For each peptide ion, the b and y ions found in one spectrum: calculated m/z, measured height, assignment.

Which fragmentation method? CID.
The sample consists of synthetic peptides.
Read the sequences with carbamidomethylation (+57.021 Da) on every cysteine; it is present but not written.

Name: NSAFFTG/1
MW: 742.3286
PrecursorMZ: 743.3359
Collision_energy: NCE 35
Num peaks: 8
273.119 22 b3
324.155 3 y3
420.188 44 b4
471.224 14 y4
542.261 12 y5
567.256 96 b5
629.293 4 y6
668.304 100 b6

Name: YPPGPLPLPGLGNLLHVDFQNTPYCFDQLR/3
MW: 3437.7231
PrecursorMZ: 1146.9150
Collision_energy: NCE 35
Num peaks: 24
416.262 14 y3
625.334 14 b6
818.964 14 b16^2
835.471 21 b8
838.388 14 y6
868.498 14 b17^2
926.012 21 b18^2
970.441 21 y15^2
999.546 7 b19^2
1063.575 7 b20^2
1098.504 100 y8
1120.597 14 b21^2
1171.121 21 b22^2
1199.551 29 y9
1313.594 36 y10
1441.653 21 y11
1499.862 21 b15
1512.774 50 y26^2
1541.284 36 y27^2
1588.721 43 y12
1632.813 7 b29^2
1703.748 43 y13
1802.817 21 y14
1939.876 7 y15

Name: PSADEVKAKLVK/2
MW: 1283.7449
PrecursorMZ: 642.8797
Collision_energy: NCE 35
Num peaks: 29
185.092 2 b2
246.181 8 y2
256.129 4 b3
343.750 2 y6^2
359.265 14 y3
371.156 33 b4
393.284 2 y7^2
457.805 5 y8^2
463.751 8 b9^2
487.360 11 y4
500.199 15 b5
515.319 7 y9^2
520.293 14 b10^2
550.837 46 y10^2
558.397 30 y5
569.827 100 b11^2
594.353 61 y11^2
599.267 48 b6
686.492 40 y6
727.362 13 b7
785.561 37 y7
798.399 13 b8
914.603 34 y8
926.494 21 b9
1029.630 17 y9
1039.578 22 b10
1100.667 13 y10
1138.647 57 b11
1187.699 8 y11

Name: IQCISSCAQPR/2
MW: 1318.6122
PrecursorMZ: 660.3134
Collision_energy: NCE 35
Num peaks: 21
242.150 17 b2
272.172 30 y2
359.669 1 y6^2
400.230 10 y3
402.181 26 b3
403.185 4 y7^2
459.727 3 y8^2
471.267 8 y4
515.265 18 b4
539.742 21 y9^2
602.297 9 b5
603.771 18 y10^2
631.298 14 y5
689.329 1 b6
718.330 24 y6
805.362 100 y7
849.359 3 b7
918.446 24 y8
920.396 6 b8
1048.455 26 b9
1078.477 86 y9